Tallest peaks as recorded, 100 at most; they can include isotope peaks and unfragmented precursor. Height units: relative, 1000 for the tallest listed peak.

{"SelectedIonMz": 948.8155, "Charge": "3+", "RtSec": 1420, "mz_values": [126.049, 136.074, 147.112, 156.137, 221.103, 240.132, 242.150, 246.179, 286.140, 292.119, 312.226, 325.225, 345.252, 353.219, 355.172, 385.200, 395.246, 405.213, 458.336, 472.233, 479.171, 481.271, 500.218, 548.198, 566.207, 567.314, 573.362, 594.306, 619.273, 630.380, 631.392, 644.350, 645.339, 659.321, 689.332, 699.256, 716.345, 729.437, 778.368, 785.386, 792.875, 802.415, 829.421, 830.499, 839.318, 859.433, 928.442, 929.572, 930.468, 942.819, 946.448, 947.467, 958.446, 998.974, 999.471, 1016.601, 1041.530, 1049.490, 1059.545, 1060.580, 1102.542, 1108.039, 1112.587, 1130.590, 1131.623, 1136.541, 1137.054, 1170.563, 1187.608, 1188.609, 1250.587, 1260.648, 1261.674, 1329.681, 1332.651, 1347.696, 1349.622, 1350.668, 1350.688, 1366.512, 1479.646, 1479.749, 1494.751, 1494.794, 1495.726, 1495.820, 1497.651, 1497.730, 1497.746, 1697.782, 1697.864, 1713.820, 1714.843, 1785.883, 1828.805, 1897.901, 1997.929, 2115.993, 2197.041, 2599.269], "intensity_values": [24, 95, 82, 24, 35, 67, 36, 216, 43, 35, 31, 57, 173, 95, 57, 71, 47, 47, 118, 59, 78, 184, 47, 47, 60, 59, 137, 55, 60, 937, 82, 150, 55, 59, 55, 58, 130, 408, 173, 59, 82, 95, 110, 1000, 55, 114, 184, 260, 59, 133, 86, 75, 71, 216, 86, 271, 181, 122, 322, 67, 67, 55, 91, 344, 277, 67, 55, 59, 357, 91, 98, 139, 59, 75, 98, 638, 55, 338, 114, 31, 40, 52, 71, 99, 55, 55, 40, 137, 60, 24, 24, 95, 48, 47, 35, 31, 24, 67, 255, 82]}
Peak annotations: 136.07 [Y immonium], 147.11 [y1], 240.13 [b3], 242.15 [int IQ], 246.18 [y2], 286.14 [int GDL], 312.23 [int LVV], 325.23 [a4], 345.25 [y3], 353.22 [b4], 405.21 [int IQY], 458.34 [y4], 481.27 [b5], 573.36 [y5], 630.38 [y6], 644.35 [b6], 729.44 [y7], 785.39 [b8-NH3], 802.42 [b8], 829.42 [y15^2+], 830.50 [y8], 859.43 [b9], 928.44 [b10-H2O], 929.57 [y9], 942.82 [prec-H2O^3+], 946.45 [b10], 1016.60 [y10], 1041.53 [b11-H2O], 1059.55 [b11], 1112.59 [b12-H2O], 1130.59 [b12], 1131.62 [y11], 1170.56 [b13-NH3], 1187.61 [b13], 1188.61 [b13 M+1], 1260.65 [y12], 1329.68 [y13-H2O], 1332.65 [b14-H2O], 1347.70 [y13], 1350.67 [b14], 1479.75 [b15-H2O], 1494.75 [y14], 1497.73 [b15], 1713.82 [b17], 1785.88 [y17], 1828.81 [b18], 1997.93 [b20-NH3], 2115.99 [b21], 2197.04 [b22-H2O], 2599.27 [b26]
Top hit: PAAIQYGTGSIAGYFSEDSVTVGDLVVK
ID confidence: 99%
Theoretical neutral mass: 2843.4229 Da | Explained intensity: 73% | Cleavages seen: 24 of 27 | Measured neutral mass: 2843.425 Da | Order taken from the database: P1-A3, G7-T8

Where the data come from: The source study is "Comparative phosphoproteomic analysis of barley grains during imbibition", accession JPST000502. Embryos from imbibed half-grains were extracted in 8 M urea, digested with Lys-C and trypsin, and SDB-XC desalted. Phosphopeptides were enriched by HAMMOC titania tips and analysed by LC-MS/MS on a TripleTOF 5600. Sample details: organism: Hordeum vulgare; strain: Golden Promise; material: embryo; extract: phosphopeptide enrichment (HAMMOC, titania). The protease here was trypsin. Data were collected on TripleTOF 5600.